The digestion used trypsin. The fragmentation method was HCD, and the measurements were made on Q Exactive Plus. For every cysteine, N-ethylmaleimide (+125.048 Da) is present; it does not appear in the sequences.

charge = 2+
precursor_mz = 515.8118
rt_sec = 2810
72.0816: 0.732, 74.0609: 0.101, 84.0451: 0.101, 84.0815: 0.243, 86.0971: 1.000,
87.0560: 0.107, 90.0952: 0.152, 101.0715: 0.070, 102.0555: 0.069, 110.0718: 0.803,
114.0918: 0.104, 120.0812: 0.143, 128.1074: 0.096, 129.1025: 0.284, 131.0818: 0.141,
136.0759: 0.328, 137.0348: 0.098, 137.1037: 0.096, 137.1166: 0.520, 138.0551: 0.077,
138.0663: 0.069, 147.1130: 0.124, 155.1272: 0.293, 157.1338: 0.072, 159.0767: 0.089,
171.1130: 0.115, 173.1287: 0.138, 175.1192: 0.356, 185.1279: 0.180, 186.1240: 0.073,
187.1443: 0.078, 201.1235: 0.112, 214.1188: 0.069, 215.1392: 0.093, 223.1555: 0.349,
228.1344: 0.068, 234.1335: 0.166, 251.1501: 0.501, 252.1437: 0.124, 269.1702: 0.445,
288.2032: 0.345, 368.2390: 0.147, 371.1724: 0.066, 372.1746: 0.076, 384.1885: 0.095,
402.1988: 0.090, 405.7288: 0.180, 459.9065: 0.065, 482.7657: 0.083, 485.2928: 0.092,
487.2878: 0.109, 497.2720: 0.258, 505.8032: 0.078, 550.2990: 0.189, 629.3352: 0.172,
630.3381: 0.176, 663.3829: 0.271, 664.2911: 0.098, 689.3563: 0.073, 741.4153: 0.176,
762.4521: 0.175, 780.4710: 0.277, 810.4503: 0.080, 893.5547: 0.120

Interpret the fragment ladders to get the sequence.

Precursor m/z = 515.8118, charge = 2+, neutral mass = 1029.609 Da.

With water plus a proton (19.018) as the starting point, the y ladder from the C-terminus reads:
y1 155.1272: +136.1094 = K(+8.01)
y2 269.1702: +114.0430 = N
y3 368.2390: +99.0688 = V
y? 780.4710: +412.2320 = residues not identified by this step
y? 893.5547: +113.0837 = L/I
Going from the last y ion to the whole peptide (MH+): 137.06 = H

Reading from the N-terminal end, the b series starts at a proton (1.007):
b2 251.1501: +250.1428 = a gap that could be H + L/I
b? 550.2990: +299.1489 = a gap that could be L/I + W
b? 663.3829: +113.0839 = L/I
b? 762.4521: +99.0692 = V
From the end of the b ladder to the whole peptide (MH+, less water): 250.15 = a gap that could be H + L/I

The steps fix HL{299.1489}LVNK[+8.0142], where a mass stands for residues that they leave open. L = Leu or Ile.

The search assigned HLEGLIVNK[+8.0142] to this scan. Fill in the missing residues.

- EGL: calculated 299.148, observed 299.1489
The whole peptide comes to 1029.606 Da, against 1029.609 measured.

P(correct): 99%
Labelled peaks:
72.08: immonium V
84.05: immonium E-H2O
86.10: immonium L/I
87.06: immonium N
102.06: immonium E
110.07: immonium H
137.12: y1-H2O
155.13: y1
171.11: int(GL)
186.12: int(VN-CO)
214.12: int(VN)
223.16: a2
251.15: b2
252.14: y2-NH3
269.17: y2
368.24: y3
550.30: b5
663.38: b6
762.45: b7
780.47: y7
893.55: y8